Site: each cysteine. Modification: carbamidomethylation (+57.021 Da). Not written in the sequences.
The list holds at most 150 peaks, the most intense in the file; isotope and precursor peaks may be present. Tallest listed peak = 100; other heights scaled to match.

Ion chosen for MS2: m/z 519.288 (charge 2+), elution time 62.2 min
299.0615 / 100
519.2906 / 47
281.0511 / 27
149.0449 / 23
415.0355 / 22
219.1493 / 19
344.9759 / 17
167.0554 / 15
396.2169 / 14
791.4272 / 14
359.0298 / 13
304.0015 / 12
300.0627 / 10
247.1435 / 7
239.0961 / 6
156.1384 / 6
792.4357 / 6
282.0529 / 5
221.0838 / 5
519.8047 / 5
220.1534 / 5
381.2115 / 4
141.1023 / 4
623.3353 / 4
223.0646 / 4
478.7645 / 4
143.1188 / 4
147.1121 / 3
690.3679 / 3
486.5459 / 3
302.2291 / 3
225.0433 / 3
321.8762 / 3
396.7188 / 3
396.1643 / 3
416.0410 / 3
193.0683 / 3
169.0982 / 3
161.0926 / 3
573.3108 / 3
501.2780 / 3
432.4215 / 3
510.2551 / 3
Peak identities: 219.1493 = a2 | 396.2169 = y7 2+ | 791.4272 = y7 | 247.1435 = b2 | 792.4357 = y7 isotope | 220.1534 = a2 isotope | 381.2115 = y3 | 623.3353 = y5 | 147.1121 = y1 | 396.7188 = y7 2+ isotope | 510.2551 = y4
Sequences that fit: {"VFPAIEYAK": 0.99}
Modifications: none
Molecular formula: C51H76N10O13
Explained intensity: 18%
Backbone bonds with an ion: 5 of 8
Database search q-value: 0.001
From protein: Natriuretic peptide receptor 3 (npr3, A0A2R8RSJ1)
Residues: 47-55
Organism: Danio rerio
Order not fixed by the main ion series: V1-F2, P3-A4, Y7-A8

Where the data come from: The sample was obtained from Danio rerio. The sample: material: photoreceptor outer segments (retina); genotype: bbs1 knockout; time: adult, 5 months; extract: sucrose gradient enriched outer segments. enzyme=trypsin. The instrument was Q Exactive HF, and the fragmentation method was HCD.